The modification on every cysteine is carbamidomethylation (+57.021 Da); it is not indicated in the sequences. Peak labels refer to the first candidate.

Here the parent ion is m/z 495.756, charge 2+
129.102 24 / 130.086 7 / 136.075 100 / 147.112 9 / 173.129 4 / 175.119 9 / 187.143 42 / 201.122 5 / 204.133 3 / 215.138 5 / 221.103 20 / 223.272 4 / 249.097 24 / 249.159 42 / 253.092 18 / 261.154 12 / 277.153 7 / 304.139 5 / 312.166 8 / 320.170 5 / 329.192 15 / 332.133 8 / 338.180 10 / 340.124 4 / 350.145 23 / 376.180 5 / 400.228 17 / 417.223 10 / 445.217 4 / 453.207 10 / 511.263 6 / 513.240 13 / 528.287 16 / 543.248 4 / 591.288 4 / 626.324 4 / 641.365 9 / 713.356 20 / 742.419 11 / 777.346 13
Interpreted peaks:
  175.12 y1 +R
  329.19 y3 +PG
  400.23 y4 +A
  528.29 y5 +Q
  641.37 y6 +L
  742.42 y7 +T
  249.10 b2 +(pyro)-QH
  350.15 b3 +T
  591.29 b5 +LQ
  312.17 y3-NH3
  511.26 y5-NH3
  332.13 b3-H2O
  445.22 b4-H2O
  221.10 a2
Putative IDs:
1. (pyro)-QHTLQAPGR - 99%
Modifications: cyclisation to pyroglutamate on the N-terminus
Chemical formula: C42H67N15O13
Intensity explained: 31%
Bond coverage: 6 of 8
Protein: Heat shock 70 kDa protein 14 (Hspa14, Q99M31)
Position in protein: 427-435
Stretches of unproven order: Q1-H2, P7-G8

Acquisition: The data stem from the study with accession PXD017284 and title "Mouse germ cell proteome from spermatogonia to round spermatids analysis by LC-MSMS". Species sampled: Mus musculus. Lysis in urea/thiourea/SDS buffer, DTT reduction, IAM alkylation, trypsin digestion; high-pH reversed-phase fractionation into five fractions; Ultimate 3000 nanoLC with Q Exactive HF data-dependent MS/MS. Conditions of this sample: material: male germ cells; fraction: fraction 2. The sample was digested using trypsin. Fragmentation was carried out by HCD, with Q Exactive HF as the instrument.